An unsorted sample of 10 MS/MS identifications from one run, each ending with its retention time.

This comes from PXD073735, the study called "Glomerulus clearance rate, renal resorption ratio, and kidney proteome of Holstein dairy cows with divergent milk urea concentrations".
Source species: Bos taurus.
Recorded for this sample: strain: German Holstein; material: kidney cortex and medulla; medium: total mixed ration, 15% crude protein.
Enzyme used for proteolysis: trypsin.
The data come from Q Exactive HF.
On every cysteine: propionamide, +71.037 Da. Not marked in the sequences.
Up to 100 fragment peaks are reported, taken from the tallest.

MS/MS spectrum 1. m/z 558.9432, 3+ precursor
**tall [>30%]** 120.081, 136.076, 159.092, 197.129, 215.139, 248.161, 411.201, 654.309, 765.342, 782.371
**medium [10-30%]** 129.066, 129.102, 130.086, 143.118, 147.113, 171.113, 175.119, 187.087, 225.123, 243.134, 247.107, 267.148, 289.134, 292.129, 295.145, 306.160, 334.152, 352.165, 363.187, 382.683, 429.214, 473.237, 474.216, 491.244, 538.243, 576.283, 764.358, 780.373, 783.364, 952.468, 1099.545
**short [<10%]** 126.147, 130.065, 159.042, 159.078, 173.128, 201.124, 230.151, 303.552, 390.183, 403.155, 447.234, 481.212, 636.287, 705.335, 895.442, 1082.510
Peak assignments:
147.113  y1 +K
248.161  y2 +T
363.187  y3 +D
491.244  y4 +Q
654.309  y5 +Y
782.371  y6 +Q
895.442  y7 +L
952.468  y8 +G
1099.545  y9 +F
243.134  b2 +EI
429.214  b3 +W
576.283  b4 +F
780.373  b6 +FG
129.102  y1-H2O
130.086  y1-NH3
230.151  y2-H2O
473.237  y4-H2O
474.216  y4-NH3
764.358  y6-H2O
765.342  y6-NH3
382.683  y6-H2O++
1082.510  y9-NH3
225.123  b2-H2O
411.201  b3-H2O
705.335  b5-H2O
215.139  a2
143.118  GL-CO internal
171.113  GL internal
267.148  FF-CO internal
292.129  QY internal
295.145  FF internal
352.165  FFG internal
538.243  WFFG internal
120.081  F immonium
136.076  Y immonium
159.092  W immonium
Candidate peptides:
1) EIWFFGLQYQDTK, 0.99
RT: 80.5 min

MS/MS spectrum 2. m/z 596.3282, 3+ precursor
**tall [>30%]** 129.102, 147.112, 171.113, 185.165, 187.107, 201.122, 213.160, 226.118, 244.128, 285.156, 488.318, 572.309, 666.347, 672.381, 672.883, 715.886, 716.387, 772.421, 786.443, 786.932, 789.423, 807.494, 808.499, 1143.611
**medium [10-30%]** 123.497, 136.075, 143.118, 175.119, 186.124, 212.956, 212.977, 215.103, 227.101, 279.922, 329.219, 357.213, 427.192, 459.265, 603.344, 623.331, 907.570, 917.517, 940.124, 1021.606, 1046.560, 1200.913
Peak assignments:
175.119  y1 +R
488.318  y4 +ILS
603.344  y5 +D
789.423  y6 +W
917.517  y7 +K
459.265  y7++
1046.560  y8 +E
1143.611  y9 +P
572.309  y9++
666.347  y11++ +ST
715.886  y12++ +V
772.421  y13++ +I
244.128  b3 +GSV
357.213  b4 +I
226.118  b3-H2O
329.219  a4
185.165  VI-CO internal
187.107  SV internal
201.122  LS internal
213.160  VI internal
227.101  PE internal
716.387  y12++ 13C
Candidate peptides:
1) GSVIVSTPEKWDILSR, 0.99
RT: 59.6 min

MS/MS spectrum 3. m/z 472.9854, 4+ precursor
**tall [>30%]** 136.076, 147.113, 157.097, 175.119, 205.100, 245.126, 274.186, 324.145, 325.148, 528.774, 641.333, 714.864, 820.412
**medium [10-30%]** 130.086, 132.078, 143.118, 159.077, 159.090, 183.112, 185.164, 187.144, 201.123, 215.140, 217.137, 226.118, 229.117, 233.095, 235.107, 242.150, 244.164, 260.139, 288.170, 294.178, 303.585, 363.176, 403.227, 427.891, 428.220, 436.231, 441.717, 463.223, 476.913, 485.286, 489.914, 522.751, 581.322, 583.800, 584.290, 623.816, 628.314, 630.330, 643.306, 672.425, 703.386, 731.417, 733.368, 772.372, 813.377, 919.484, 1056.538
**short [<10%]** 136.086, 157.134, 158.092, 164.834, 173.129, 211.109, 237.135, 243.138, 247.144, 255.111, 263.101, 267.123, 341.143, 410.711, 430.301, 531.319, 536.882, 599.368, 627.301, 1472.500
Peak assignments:
175.119  y1 +R
274.186  y2 +V
403.227  y3 +E
531.319  y4 +K
820.412  y7 +SSD
410.711  y7++
919.484  y8 +V
1056.538  y9 +H
528.774  y9++
641.333  y11++ +PQ
427.891  y11+++
714.864  y12++ +F
476.913  y12+++
772.372  y13++ +D
233.095  b2 +TM
158.092  y1-NH3
583.800  y10-H2O++
584.290  y10-NH3++
205.100  a2
363.176  PQH internal
Candidate peptides:
1) TMLDFPQHVSSDKEVR, 0.99
RT: 41.1 min

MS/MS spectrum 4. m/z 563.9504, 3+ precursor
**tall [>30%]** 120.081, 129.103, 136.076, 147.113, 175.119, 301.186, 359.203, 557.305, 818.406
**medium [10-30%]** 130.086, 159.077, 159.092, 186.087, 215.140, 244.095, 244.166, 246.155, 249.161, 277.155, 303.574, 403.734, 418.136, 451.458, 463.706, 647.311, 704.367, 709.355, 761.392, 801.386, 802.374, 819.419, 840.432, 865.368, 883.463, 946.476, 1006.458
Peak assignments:
147.113  y1 +K
244.166  y2 +P
301.186  y3 +G
557.305  y6 +GAQ
704.367  y7 +F
761.392  y8 +G
818.406  y9 +G
946.476  y11 +GA
277.155  b2 +LY
647.311  b7
801.386  b9 +PG
129.103  y1-H2O
130.086  y1-NH3
249.161  a2
186.087  QG internal
120.081  F immonium
136.076  Y immonium
Candidate peptides:
1) LYQGAGGPGAGGFGAQGPK, 0.99
RT: 34.4 min

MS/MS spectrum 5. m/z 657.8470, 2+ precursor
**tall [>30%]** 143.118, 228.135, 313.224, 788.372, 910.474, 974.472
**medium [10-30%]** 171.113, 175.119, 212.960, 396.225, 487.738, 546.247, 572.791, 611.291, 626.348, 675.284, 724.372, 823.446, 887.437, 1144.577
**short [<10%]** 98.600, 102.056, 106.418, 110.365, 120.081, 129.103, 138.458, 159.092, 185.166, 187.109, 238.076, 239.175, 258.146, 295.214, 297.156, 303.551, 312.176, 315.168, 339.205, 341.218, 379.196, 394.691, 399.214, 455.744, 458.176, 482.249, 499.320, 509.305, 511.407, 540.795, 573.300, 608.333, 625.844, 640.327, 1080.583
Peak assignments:
175.119  y1 +R
312.176  y2 +H
399.214  y3 +S
546.247  y4 +M(ox)
675.284  y5 +E
788.372  y6 +L
394.691  y6++
887.437  y7 +V
974.472  y8 +S
487.738  y8++
1144.577  y10 +GI
572.791  y10++
171.113  b2 +GI
228.135  b3 +G
341.218  b4 +I
482.249  y4-CH4SO
611.291  y5-CH4SO
724.372  y6-CH4SO
823.446  y7-CH4SO
910.474  y8-CH4SO
455.744  y8-CH4SO++
1080.583  y10-CH4SO
540.795  y10-CH4SO++
509.305  b6-H2O
143.118  a2
313.224  a4
625.844  parent-CH4SO++
187.109  SV internal
258.146  GIS internal
102.056  E immonium
626.348  parent-CH4SO++ 13C
Candidate peptides:
1) GIGISVLEM(ox)SHR, 0.99
RT: 43.4 min

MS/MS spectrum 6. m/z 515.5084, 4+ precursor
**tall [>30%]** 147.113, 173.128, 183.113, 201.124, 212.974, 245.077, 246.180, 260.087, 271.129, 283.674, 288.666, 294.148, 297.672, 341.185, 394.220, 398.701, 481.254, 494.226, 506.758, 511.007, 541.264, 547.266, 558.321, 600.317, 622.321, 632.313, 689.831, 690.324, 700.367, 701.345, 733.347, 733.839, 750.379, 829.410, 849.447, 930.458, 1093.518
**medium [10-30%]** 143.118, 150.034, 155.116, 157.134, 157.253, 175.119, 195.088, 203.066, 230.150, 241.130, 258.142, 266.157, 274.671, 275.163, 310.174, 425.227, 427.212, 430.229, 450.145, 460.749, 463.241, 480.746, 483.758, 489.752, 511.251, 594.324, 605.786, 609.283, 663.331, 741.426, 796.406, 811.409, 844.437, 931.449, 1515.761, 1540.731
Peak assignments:
147.113  y1 +K
294.148  y2 +M(ox)
494.226  y4 +AE
622.321  y5 +K
750.379  y6 +Q
849.447  y7 +V
425.227  y7++
489.752  y8++ +E
1093.518  y9 +D
547.266  y9++
632.313  y11++ +GL
689.831  y12++ +D
733.347  y13++ +S
930.458  y17++
663.331  y18+++ +K
394.220  b4
481.254  b5 +S
241.130  b5++
594.324  b6 +L
297.672  b6++
341.185  b7++ +S
796.406  b8 +D
398.701  b8++
427.212  b9++ +G
483.758  b10++ +L
541.264  b11++ +D
605.786  b12++ +E
230.150  y2-CH4SO
430.229  y4-CH4SO
558.321  y5-CH4SO
480.746  y8-H2O++
600.317  y11-CH4SO++
701.345  y13-CH4SO++
183.113  b2-NH3
463.241  b5-H2O
288.666  b6-H2O++
511.007  parent-H2O++++
511.251  parent-NH3++++
173.128  SL-CO internal
195.088  GH internal
201.124  SL internal
203.066  SD internal
245.077  DE internal
260.087  SDG internal
Candidate peptides:
1) AKGHSLSDGLDEVQKAEM(ox)K, 0.99
RT: 31.5 min

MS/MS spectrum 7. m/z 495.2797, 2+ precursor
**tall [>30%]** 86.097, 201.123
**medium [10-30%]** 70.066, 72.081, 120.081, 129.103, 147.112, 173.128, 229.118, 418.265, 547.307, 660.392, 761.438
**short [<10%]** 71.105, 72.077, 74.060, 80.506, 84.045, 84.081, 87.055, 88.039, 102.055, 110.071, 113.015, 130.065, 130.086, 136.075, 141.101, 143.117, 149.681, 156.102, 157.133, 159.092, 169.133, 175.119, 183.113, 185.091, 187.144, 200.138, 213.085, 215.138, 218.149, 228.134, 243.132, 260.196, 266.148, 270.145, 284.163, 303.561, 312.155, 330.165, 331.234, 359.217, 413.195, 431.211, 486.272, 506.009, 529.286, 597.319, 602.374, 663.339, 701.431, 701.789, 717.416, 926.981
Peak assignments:
147.112  y1 +K
218.149  y2 +A
331.234  y3 +L
418.265  y4 +S
547.307  y5 +E
660.392  y6 +I
761.438  y7 +T
229.118  b2 +DL
330.165  b3 +T
129.103  y1-H2O
130.086  y1-NH3
200.138  y2-H2O
312.155  b3-H2O
88.039  a1
201.123  a2
486.272  parent-H2O++
187.144  LT-CO internal
215.138  LT internal
243.132  IE internal
431.211  TIES internal
74.060  T immonium
84.045  E-H2O immonium
84.081  K-NH3 immonium
86.097  L/I immonium
102.055  E immonium
Candidate peptides:
1) DLTIESLAK, 0.99
RT: 54.6 min

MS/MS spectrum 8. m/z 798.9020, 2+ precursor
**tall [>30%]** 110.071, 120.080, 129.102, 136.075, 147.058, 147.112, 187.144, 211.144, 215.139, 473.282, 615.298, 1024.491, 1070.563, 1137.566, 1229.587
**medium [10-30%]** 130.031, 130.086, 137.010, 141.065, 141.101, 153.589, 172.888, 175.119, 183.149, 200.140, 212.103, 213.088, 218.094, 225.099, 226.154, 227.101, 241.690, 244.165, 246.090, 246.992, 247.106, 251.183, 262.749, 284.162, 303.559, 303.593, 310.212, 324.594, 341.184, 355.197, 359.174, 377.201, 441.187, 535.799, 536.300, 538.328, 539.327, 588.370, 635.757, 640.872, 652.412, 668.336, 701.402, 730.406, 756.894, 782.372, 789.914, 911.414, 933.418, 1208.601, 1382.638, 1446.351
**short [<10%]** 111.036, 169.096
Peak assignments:
147.112  y1 +K
377.201  y3 +TE
668.336  y5 +YQ
782.372  y6 +N
911.414  y7 +E
1024.491  y8 +L
1137.566  y9 +I
1208.601  y10 +A
1382.638  y11 +C
215.139  b2 +TI
129.102  y1-H2O
130.086  y1-NH3
187.144  a2
359.174  ICA internal
136.075  Y immonium
Candidate peptides:
1) TICAILENYQTEK, 0.99
RT: 53.0 min

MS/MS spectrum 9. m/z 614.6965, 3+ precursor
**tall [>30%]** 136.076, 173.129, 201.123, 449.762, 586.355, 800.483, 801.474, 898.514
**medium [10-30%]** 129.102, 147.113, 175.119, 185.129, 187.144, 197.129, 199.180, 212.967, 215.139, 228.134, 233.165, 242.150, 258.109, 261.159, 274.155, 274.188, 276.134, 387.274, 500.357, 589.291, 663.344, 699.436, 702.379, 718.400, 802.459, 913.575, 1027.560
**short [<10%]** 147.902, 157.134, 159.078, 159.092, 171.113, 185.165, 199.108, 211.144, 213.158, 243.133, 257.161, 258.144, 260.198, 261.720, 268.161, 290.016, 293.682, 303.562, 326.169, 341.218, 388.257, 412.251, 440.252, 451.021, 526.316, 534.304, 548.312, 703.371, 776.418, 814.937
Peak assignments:
147.113  y1 +K
388.257  y3 +LQ
586.355  y5 +PT
293.682  y5++
699.436  y6 +L
800.483  y7 +T
913.575  y8 +I
261.159  b2 +IF
589.291  b5 +QEA
702.379  b6 +L
129.102  y1-H2O
257.161  y2-H2O
258.144  y2-NH3
341.218  y6-H2O++
233.165  a2
412.251  ALVQ internal
440.252  PTLQ internal
Candidate peptides:
1) IFQEALVQITLPTLQK, 0.99
RT: 78.7 min

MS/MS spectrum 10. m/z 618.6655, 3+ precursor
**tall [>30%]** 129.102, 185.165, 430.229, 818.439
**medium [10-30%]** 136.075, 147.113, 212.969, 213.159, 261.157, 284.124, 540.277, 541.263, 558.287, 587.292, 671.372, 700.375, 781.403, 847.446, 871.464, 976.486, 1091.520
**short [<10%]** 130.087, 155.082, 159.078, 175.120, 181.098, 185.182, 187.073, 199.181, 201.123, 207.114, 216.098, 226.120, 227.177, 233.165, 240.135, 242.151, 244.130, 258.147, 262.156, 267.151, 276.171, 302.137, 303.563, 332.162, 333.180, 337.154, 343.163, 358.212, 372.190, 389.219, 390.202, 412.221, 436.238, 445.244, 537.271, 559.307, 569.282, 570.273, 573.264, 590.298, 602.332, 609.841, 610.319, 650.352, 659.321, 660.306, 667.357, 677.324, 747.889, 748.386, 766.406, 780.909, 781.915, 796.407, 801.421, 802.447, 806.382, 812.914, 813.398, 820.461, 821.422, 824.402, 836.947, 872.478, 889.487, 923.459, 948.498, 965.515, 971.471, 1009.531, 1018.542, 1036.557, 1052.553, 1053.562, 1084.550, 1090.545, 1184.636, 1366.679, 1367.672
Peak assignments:
147.113  y1 +K
333.180  y3 +GE
430.229  y4 +P
558.287  y5 +Q
671.372  y6 +L
818.439  y7 +F
965.515  y8 +F
1052.553  y9 +S
1366.679  y12 +GEQ
747.889  y13++ +K
821.422  y14++ +F
213.159  b2 +LV
802.447  b7
889.487  b8 +S
445.244  b8++
1036.557  b9 +F
129.102  y1-H2O
130.087  y1-NH3
258.147  y2-H2O
412.221  y4-H2O
540.277  y5-H2O
541.263  y5-NH3
801.421  y7-NH3
948.498  y8-NH3
812.914  y14-NH3++
871.464  b8-H2O
436.238  b8-H2O++
1018.542  b9-H2O
780.909  b14-H2O++
781.403  b14-NH3++
185.165  a2
155.082  PG internal
159.078  GE-CO internal
187.073  GE internal
216.098  QS internal
226.120  QP internal
242.151  LQ internal
276.171  FK internal
284.124  PGE internal
389.219  FLQ internal
748.386  y13++ 13C
1053.562  y9 13C
1367.672  y12 13C
Candidate peptides:
1) LVFKGEQSFFLQPGEK, 0.99
Further peaks fit a co-eluting peptide: RAPFDLFENK (2+, m/z 618.82): y2 261.157, y3 390.202, y4 537.271, b5 587.292, y5 650.352, b7 847.446, b8 976.486
RT: 56.3 min